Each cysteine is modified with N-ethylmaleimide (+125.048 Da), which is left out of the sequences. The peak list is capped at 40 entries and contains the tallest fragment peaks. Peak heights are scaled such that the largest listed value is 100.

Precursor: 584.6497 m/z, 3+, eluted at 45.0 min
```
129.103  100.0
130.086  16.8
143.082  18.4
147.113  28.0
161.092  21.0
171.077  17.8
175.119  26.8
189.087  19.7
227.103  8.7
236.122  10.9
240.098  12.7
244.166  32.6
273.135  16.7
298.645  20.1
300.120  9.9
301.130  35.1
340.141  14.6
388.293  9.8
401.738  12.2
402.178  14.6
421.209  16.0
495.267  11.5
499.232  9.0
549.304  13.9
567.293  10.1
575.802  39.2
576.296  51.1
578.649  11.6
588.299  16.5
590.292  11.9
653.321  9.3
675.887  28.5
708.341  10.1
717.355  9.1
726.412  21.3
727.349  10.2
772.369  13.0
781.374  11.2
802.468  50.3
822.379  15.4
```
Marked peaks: y1-H2O = 129.10, y7 = 802.47, b2 = 301.13, y12^2 = 675.89, y1 = 147.11, y13^2 = 726.41, b5^2 = 298.65, y1-NH3 = 130.09, a2 = 273.14, internal-PPPE = 421.21, b7 = 822.38, b3 = 402.18, internal-PPPEK = 549.30, y7^2 = 401.74, precursor-H2O^3 = 578.65, y3 = 388.29, b4 = 499.23
Proposed peptides:
1. HYTPPPEKPTTDLKK | 99%
PTMs: none
Formula: C80H126N20O24
Matched intensity: 51%
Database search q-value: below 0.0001
Observed mass: 1750.927 Da
Stretches of unproven order: H1-Y2, P6-E7, P9-D12, L13-K14

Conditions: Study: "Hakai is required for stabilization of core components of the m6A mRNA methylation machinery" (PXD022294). Sample organism: Drosophila melanogaster. Experimental condition: strain: S2R+; material: cells; genotype: control knockdown (lacZ dsRNA). The peptides result from digestion with trypsin. Instrument: Q Exactive Plus (fragmentation by HCD).